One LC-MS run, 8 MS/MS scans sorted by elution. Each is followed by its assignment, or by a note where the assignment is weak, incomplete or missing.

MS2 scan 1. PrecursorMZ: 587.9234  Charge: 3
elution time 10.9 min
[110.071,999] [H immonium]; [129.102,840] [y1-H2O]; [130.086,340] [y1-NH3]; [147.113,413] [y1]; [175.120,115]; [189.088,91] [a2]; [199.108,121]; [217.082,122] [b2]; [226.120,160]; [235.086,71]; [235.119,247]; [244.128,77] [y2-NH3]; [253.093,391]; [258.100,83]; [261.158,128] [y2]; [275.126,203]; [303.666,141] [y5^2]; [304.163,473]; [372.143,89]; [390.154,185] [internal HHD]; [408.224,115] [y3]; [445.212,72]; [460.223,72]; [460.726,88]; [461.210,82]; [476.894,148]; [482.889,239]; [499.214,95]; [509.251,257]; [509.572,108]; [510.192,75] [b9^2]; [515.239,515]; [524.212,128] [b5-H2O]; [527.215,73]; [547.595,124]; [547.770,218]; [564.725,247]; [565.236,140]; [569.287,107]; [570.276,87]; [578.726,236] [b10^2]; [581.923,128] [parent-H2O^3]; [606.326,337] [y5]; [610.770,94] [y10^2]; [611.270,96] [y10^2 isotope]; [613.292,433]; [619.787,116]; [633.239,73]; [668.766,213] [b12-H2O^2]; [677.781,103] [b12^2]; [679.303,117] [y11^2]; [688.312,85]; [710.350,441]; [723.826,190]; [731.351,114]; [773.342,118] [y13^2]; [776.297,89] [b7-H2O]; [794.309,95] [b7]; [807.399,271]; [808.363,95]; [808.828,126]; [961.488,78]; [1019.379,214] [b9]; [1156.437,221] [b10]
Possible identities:
1. TDTSHHDQD(-h2o)HPTFNK [weak, 40%]
2. TDT(-h2o)SHHDQDHPTFNK [very weak, 20%]
3. TDTSHHD(-h2o)QDHPTFNK [very weak, 15%]
4. TDTS(-h2o)HHDQDHPTFNK [very weak, 10%]

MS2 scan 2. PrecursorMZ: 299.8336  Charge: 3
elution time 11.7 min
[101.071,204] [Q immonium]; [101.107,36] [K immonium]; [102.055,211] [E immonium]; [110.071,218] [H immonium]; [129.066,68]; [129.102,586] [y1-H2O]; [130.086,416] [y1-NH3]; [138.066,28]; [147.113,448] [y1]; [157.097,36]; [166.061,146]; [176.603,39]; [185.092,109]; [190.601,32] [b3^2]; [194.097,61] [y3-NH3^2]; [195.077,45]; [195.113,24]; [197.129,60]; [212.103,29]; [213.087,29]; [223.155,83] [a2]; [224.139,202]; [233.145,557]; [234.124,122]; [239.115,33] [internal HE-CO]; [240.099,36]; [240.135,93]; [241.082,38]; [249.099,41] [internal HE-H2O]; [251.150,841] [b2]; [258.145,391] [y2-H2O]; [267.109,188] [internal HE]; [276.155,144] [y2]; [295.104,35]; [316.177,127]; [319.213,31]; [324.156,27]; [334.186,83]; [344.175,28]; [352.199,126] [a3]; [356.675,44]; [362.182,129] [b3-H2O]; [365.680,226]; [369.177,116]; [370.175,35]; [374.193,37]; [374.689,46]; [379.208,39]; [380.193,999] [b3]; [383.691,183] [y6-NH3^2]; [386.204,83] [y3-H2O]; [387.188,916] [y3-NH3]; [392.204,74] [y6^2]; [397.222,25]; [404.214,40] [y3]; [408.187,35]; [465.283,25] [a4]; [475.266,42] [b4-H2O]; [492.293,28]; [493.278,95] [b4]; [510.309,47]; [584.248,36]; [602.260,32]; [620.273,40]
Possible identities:
1. LHELQEK isolated at M+1 [very strong, 99%]

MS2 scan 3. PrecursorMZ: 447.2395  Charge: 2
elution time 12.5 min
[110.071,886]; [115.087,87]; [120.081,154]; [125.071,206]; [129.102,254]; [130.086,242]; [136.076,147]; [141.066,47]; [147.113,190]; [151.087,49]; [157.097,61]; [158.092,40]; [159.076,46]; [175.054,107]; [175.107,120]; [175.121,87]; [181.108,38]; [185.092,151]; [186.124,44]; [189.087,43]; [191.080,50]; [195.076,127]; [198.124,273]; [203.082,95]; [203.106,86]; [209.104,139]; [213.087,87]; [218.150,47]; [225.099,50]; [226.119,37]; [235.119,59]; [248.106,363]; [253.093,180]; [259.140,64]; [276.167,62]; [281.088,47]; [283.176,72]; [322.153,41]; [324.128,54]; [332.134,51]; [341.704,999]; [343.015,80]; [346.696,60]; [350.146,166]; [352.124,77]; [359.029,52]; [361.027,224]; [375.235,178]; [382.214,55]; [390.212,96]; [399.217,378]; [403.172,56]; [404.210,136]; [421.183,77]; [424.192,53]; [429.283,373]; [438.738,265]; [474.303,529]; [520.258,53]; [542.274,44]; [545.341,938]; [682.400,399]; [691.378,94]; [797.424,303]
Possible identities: unidentified

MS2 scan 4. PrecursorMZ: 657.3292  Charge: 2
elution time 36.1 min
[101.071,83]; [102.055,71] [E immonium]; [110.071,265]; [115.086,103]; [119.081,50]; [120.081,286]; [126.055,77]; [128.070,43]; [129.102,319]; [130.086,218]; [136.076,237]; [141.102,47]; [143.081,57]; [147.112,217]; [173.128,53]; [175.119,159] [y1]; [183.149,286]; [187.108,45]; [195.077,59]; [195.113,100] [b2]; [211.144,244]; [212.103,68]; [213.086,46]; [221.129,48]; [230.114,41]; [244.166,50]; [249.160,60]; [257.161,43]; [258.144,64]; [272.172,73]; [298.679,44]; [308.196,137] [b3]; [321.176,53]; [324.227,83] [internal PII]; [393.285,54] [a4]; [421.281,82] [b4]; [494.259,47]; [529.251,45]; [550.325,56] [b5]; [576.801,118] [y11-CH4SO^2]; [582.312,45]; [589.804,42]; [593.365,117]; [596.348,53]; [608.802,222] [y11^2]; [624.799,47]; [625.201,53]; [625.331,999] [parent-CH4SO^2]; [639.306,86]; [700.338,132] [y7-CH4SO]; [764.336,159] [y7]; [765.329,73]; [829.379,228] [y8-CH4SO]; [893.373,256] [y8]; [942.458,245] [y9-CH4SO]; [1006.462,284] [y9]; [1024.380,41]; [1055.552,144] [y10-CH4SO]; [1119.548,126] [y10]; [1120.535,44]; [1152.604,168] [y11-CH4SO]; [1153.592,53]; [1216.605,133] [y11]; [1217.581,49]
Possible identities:
1. PPIIEGNM(ox)EAAR [very strong, 99%]

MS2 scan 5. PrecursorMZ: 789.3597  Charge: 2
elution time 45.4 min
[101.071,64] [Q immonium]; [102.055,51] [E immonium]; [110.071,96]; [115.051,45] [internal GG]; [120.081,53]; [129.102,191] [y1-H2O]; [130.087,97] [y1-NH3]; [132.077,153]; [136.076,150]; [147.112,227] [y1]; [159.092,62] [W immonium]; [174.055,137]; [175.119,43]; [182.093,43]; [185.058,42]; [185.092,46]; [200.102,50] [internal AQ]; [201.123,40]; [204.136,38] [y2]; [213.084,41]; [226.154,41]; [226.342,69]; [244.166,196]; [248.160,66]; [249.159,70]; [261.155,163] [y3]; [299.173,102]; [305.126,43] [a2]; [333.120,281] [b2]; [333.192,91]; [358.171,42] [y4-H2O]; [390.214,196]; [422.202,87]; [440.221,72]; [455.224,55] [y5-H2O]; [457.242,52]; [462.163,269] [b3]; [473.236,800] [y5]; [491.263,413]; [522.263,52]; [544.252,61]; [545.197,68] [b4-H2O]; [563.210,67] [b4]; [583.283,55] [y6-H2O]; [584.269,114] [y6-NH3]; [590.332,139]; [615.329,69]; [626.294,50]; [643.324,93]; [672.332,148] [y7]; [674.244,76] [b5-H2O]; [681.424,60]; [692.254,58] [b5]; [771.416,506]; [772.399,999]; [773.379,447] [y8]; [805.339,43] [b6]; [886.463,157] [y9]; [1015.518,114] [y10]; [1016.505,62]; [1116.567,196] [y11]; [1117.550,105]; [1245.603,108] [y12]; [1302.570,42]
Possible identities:
1. NW(diox)ETEITAQPDGGK [strong, 90%]

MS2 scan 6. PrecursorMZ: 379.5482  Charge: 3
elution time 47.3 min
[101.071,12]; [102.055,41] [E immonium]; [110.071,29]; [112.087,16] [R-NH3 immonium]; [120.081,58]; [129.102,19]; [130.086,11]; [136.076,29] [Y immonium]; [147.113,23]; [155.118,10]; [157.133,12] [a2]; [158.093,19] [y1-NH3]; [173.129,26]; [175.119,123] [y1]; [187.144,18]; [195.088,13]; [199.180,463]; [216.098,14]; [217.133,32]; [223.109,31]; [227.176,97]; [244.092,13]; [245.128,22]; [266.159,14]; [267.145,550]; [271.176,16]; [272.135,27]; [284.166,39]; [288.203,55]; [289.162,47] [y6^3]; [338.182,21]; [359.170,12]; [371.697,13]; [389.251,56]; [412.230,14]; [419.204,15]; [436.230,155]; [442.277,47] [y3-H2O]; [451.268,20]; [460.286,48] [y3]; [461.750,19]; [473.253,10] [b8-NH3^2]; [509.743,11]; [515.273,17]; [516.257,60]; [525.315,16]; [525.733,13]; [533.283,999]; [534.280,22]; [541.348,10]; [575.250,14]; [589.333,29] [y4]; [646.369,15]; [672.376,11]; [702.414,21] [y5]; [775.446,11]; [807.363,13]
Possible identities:
1. LASYLEK(cm)VR [weak, 40%]
2. KRSSTMGTLR [very weak, 5%]

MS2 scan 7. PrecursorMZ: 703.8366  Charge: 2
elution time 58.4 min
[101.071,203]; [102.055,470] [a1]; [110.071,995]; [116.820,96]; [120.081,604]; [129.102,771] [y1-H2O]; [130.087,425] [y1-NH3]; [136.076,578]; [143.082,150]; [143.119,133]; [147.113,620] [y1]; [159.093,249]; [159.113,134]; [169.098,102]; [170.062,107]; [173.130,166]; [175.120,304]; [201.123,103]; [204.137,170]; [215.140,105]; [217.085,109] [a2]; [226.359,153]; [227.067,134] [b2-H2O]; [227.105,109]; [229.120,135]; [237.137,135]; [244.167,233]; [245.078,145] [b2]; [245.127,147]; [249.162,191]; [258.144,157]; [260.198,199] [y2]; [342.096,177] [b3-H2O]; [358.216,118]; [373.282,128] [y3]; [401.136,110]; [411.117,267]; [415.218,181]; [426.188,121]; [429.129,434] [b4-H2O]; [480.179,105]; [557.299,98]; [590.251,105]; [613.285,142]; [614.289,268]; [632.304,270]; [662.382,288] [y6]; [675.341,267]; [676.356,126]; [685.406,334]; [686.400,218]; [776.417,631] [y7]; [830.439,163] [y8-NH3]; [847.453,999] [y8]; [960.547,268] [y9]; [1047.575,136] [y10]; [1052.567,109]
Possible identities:
1. EDDSLANSSDLLK [very strong, 99%]

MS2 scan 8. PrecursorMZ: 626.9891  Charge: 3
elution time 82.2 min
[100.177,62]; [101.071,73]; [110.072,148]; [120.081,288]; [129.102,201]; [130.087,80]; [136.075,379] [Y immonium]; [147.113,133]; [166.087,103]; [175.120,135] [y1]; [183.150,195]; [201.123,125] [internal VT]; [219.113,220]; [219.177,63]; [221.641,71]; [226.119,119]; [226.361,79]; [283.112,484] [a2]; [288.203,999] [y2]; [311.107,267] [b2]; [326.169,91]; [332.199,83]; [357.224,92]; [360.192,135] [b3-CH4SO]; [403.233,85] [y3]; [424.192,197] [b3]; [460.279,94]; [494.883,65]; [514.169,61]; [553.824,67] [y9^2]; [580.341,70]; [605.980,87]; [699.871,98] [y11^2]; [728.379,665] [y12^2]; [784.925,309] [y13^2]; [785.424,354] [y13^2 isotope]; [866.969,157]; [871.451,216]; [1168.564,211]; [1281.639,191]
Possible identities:
1. M(ox)YLGYEYVTAIRN(deam)LR [very strong, 99%]

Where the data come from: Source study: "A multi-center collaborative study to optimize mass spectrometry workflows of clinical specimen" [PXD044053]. The sample analysed here came from Homo sapiens. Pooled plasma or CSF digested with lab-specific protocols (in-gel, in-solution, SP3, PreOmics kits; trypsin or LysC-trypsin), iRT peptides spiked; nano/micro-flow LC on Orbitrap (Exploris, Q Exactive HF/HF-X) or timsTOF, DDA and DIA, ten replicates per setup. The digesting enzyme was trypsin. MS2 fragmentation method: HCD.